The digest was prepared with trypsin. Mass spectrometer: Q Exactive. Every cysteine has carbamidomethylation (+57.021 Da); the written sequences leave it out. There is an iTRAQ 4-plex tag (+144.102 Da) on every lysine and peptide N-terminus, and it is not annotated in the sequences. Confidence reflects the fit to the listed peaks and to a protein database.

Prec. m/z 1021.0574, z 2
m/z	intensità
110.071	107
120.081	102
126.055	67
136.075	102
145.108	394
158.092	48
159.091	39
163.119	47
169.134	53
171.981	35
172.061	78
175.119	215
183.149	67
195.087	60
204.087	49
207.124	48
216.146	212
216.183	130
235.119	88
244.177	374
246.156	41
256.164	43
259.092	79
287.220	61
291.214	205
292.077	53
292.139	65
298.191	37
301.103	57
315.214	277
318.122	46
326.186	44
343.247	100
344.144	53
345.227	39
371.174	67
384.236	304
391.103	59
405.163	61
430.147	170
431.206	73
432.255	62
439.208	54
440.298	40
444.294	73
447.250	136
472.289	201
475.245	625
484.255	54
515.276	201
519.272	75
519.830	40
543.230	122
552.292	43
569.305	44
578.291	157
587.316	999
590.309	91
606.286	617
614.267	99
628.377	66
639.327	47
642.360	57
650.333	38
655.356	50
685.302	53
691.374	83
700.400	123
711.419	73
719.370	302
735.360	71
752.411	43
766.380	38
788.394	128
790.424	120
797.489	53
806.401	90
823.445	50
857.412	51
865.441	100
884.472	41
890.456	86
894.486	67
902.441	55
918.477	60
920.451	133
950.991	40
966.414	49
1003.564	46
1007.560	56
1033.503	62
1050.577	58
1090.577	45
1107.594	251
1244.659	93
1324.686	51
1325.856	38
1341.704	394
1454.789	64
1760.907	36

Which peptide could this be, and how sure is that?
VVEDLPHGFLSLAALCR (0.99)

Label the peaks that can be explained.
imm(H) (110.071), imm(F) (120.081), intact tag (145.108), y1-NH3 (158.092), y1 (175.119), a1 (216.183), b1 (244.177), int LAA (256.164), int PHG (292.139), y2-NH3 (318.122), b2 (343.247), int VED (344.144), y3-NH3 (431.206), int PHGF (439.208), a3 (444.294), b3 (472.289), y4 (519.272), int PHGFL (552.292), b4-H2O (569.305), b4 (587.316), y5 (590.309), int PHGFLS (639.327), b5 (700.400), y7 (790.424), y16-H2O^2+ (890.456), y9 (1050.577), y10-NH3 (1090.577), y10 (1107.594), y11 (1244.659), y12-NH3 (1324.686), y12 (1341.704), y13 (1454.789)

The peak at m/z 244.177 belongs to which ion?
The identity of the m/z 244.177 peak is b1: the first residue (V), charge 1+.